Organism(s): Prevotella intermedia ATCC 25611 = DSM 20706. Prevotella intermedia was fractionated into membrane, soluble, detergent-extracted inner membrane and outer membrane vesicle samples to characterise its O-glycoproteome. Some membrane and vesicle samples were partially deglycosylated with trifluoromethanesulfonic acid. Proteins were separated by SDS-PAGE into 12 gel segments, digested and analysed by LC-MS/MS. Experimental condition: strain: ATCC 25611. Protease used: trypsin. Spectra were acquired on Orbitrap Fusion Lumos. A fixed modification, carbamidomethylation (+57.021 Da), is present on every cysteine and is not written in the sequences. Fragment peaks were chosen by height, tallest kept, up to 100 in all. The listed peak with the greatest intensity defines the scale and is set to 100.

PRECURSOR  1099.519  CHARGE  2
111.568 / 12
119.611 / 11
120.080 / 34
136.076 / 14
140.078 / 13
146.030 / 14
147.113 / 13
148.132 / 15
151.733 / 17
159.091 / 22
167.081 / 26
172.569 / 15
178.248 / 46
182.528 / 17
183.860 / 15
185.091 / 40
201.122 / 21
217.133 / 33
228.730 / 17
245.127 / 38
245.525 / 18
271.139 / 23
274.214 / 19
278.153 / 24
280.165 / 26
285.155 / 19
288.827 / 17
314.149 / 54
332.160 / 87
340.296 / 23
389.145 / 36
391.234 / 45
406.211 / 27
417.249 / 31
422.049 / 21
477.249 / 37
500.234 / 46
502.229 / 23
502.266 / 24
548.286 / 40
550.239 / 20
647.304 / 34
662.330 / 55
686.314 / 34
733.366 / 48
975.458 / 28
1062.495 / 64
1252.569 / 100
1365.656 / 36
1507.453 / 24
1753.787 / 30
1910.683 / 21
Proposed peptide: FPSISDWIW(kyn)SNQANAAQMK, good
Chemical formula: C98H144N26O30S | Monoisotopic mass: 2197.0262 Da | Matched intensity: 67% | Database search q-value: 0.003 | Observed mass: 2197.023 Da
Peak identities: imm F at 120.080, y1 at 147.113, imm W at 159.091, PS-H2O internal at 167.081, PS internal at 185.091, SI internal at 201.122, a2 at 217.133, b2 at 245.127, AAQ internal at 271.139, y2 at 278.153, b3-H2O at 314.149, b3 at 332.160, SDW internal at 389.145, y3 at 406.211, y4 at 477.249, PSISD internal at 500.234, ISDW internal at 502.229, y5 at 548.286, b6 at 647.304, y6 at 662.330, PSISDW internal at 686.314, y7 at 733.366, y9 at 975.458, y10 at 1062.495, y11 at 1252.569, y12 at 1365.656, y15 at 1753.787